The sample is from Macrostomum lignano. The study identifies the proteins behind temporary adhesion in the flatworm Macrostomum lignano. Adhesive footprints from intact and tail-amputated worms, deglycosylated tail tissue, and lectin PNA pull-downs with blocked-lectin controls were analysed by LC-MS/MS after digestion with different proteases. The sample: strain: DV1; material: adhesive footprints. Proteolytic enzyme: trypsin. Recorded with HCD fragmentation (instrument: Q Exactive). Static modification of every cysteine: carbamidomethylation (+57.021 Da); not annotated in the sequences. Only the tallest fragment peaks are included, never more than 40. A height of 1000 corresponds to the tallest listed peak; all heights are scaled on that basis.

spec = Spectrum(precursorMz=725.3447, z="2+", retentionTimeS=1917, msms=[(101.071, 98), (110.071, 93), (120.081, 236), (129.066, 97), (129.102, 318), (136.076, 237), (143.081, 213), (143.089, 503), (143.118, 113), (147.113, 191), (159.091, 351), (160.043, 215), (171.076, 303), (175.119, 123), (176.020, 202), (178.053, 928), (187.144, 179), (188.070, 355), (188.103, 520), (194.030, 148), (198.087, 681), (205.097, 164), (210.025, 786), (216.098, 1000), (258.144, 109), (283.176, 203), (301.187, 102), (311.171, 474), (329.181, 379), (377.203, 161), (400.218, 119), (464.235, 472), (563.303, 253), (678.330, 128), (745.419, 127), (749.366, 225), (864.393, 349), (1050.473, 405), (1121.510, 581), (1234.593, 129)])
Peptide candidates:
- NTIAWDADVSTEK	99%
Chemical formula: C62H96N16O24
Error: -2.4 ppm
Share of listed intensity explained: 57%
Cleavages seen: 10 of 12
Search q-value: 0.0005
Measured neutral mass: 1448.675 Da
Order taken from the database: N1-T2, T11-E12
Peak identities: 129.102 y1-H2O, 147.113 y1, 159.091 immonium W, 188.103 a2, 198.087 b2-H2O, 216.098 b2, 258.144 y2-H2O, 301.187 a3, 311.171 b3-H2O, 329.181 b3, 377.203 y3, 400.218 b4, 464.235 y4, 563.303 y5, 678.330 y6, 749.366 y7, 864.393 y8, 1050.473 y9, 1121.510 y10, 1234.593 y11